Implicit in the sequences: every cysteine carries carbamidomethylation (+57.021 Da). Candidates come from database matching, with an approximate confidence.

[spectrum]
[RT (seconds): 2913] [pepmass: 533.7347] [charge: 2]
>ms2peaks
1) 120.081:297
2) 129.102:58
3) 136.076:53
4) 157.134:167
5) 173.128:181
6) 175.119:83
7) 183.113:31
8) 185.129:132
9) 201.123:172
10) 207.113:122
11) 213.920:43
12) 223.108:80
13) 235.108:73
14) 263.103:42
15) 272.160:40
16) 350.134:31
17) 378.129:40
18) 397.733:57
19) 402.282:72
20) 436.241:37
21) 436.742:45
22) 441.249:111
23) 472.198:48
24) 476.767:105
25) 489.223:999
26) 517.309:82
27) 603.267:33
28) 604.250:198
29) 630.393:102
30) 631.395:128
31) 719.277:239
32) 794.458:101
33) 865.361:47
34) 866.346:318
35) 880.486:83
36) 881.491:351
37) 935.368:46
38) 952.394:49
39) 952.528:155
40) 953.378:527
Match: ISFDN[+0.9840]PCGR
Assignment confidence: 99%
Monoisotopic mass: 1065.4549 Da; Bond coverage: 6 of 8; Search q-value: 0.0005
Labelled peaks:
| m/z | ion |
|---|---|
| 120.081 | immonium F |
| 173.128 | a2 |
| 175.119 | y1 |
| 183.113 | b2-H2O |
| 201.123 | b2 |
| 207.113 | internal SF-CO |
| 235.108 | internal SF |
| 263.103 | internal FD |
| 350.134 | internal SFD |
| 378.129 | internal FDN[+0.9840] |
| 472.198 | y4-NH3 |
| 489.223 | y4 |
| 604.250 | y5 |
| 719.277 | y6 |
| 866.346 | y7 |
| 935.368 | y8-H2O |
| 953.378 | y8 |

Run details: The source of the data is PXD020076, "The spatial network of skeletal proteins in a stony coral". Sample organism: Stylophora pistillata. Sample details: material: skeleton (cleaned skeletal powder); treatment: BS3 cross-linking; extract: EDTA-soluble skeletal organic matrix. Proteins were cut into peptides with trypsin. Instrument used: Q Exactive HF.